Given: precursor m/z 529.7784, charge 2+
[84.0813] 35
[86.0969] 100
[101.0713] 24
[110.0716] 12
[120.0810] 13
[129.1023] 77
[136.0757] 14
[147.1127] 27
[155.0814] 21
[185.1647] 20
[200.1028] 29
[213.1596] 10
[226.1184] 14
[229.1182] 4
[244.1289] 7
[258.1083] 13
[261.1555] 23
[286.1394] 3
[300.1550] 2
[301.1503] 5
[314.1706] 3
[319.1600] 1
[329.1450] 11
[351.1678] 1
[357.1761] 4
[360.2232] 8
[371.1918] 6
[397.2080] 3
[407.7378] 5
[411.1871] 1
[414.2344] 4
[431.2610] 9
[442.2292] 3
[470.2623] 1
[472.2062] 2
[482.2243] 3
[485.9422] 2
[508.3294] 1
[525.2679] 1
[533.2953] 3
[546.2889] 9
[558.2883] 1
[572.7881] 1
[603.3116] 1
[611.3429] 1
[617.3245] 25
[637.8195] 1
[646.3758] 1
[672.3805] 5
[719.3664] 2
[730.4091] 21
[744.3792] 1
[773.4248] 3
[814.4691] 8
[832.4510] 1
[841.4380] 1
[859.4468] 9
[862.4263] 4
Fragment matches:
* 147.1127 = y1
* 261.1555 = y2
* 360.2232 = y3
* 431.2610 = y4
* 546.2889 = y5
* 617.3245 = y6
* 730.4091 = y7
* 859.4468 = y8
* 200.1028 = b3
* 329.1450 = b4
* 442.2292 = b5
* 129.1023 = y1-H2O
* 244.1289 = y2-NH3
* 414.2344 = y4-NH3
* 841.4380 = y8-H2O
* 101.0713 = a2
* 301.1503 = a4
* 258.1083 = internal GAE
* 286.1394 = internal DAV
* 300.1550 = internal LAD
* 314.1706 = internal AEL
* 357.1761 = internal ADAV
* 371.1918 = internal GAEL
* 84.0813 = K-NH3 immonium
* 86.0969 = L/I immonium
Candidates:
1. AGAELADAVNK (confidence 0.99)
Modified residues: none; Molecular formula: C44H75N13O17; Explained intensity: 74%; Bonds covered: 8 of 10; Precursor neutral mass: 1057.542 Da; Order not fixed by the main ion series: A1-A3

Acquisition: The enzyme used for digestion was trypsin. Source instrument: Q Exactive HF.